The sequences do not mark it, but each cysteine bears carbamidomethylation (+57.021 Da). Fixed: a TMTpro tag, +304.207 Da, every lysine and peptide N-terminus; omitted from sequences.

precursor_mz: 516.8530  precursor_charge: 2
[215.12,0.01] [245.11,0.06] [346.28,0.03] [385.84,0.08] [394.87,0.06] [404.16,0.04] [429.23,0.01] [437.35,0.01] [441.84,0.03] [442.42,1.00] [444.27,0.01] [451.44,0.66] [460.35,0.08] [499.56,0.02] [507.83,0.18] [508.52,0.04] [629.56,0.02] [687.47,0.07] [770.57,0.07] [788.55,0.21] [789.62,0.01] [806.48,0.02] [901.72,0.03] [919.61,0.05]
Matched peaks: 245.11: y2, 346.28: y3, 629.56: y6, 404.16: b1, 687.47: b4, 788.55: b5, 901.72: b6, 499.56: b2-H2O, 770.57: b5-H2O, 507.83: prec-H2O(2+), 789.62: b5+i
Assignment: VLGLTLL
Probability correct: 0.98
Mods: only the fixed ones
Elemental formula: C43[13C]7H90N8[15N]2O12
Calculated monoisotopic mass: 1031.6915 Da
Error: -0.1 ppm
Bond coverage: 4 of 6
Residues the ladder does not order: L2-L4

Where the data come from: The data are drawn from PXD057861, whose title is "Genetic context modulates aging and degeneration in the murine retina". Biological source: Mus musculus. Experimental condition: material: retina; mixed conditions: nine mouse strains at 4, 12 and 18 months, both sexes, plus pooled carrier channel. Enzyme used for proteolysis: trypsin. Instrument: Orbitrap Eclipse (fragmentation by CID). Fragment masses are of low resolution, good to about 0.5 m/z.